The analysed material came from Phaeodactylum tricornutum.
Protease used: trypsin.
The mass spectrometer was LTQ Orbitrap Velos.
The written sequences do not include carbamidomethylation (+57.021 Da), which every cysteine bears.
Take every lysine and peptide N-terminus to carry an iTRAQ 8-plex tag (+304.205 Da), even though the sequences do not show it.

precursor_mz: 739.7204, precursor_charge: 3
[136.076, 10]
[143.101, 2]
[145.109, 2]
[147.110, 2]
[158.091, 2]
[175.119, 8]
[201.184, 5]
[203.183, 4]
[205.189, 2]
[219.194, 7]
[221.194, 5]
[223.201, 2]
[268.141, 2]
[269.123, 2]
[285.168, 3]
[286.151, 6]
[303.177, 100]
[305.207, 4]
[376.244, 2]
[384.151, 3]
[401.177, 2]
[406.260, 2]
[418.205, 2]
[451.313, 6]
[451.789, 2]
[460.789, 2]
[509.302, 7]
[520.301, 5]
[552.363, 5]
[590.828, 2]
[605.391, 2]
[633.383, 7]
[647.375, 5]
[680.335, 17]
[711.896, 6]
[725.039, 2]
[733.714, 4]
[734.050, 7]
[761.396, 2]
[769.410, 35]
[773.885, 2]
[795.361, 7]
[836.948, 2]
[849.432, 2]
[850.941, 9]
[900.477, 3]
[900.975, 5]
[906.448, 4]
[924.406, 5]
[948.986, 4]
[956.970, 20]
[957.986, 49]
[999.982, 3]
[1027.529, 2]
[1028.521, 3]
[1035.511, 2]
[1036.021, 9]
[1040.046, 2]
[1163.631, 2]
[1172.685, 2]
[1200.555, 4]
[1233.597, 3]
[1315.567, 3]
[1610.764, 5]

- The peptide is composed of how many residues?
  Residue count: 15.

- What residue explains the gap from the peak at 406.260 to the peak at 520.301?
  The residue mass of asparagine (N) is 114.043, which matches the gap of 114.041.

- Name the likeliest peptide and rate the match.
  TNIIRDYLEDYVDQR
Match probability: 99%

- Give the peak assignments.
    175.119 y1
  303.177 y2
  418.205 y3
  680.335 y5
  795.361 y6
  924.406 y7
  1200.555 y9
  1315.567 y10
  849.432 y13^2
  906.448 y14^2
  406.260 b1
  520.301 b2
  633.383 b3
  451.789 b5^2
  509.302 b6^2
  590.828 b7^2
  647.375 b8^2
  711.896 b9^2
  769.410 b10^2
  850.941 b11^2
  900.477 b12^2
  957.986 b13^2
  158.091 y1-NH3
  285.168 y2-H2O
  286.151 y2-NH3
  401.177 y3-NH3
  1163.631 b7-NH3
  948.986 b13-H2O^2
  605.391 a3
  733.714 prec-H2O^3
  734.050 prec-NH3^3
  136.076 imm(Y)
  900.975 b12^2+i

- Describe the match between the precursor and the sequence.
  The calculated m/z equals 739.7199; accordingly, the error equals +0.6 ppm.

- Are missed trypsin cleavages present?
  Cleavage did not occur after R5; the total is 1.